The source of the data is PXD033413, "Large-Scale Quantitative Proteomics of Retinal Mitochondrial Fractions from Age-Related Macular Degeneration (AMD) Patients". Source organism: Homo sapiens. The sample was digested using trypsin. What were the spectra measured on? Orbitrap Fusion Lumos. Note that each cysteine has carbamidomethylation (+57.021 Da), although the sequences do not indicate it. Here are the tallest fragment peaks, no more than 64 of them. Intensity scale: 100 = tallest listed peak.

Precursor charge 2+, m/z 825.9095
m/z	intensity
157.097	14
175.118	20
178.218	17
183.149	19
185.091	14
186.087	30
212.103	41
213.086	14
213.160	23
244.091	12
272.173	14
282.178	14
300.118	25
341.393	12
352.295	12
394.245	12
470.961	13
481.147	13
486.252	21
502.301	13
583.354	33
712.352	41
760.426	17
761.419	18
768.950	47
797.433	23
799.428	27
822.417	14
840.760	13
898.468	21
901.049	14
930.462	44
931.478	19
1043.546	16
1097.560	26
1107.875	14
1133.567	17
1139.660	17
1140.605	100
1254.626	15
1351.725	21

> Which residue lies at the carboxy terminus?
R = arginine.

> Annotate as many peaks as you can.
ion	m/z
y10	1140.61
y8	930.46
y5	583.35
y7	799.43
b3	300.12
y1	175.12
y9	1043.55
b2	185.09
y2	272.17
a2	157.10

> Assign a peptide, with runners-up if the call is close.
SPDPNPIMTDTPIPR - 99%

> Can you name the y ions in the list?
y1, y2, y5, y7, y8, y9 and y10.

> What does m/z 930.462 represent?
The ion observed at m/z 930.462 is y8. It represents the last 8 residues (MTDTPIPR), charge 1+.

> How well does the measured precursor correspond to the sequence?
The deviation from the calculated m/z of 825.9114 is -2.3 ppm.

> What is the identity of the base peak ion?
m/z 1140.605 corresponds to y10, i.e. the last 10 residues (PIMTDTPIPR), charge 1+.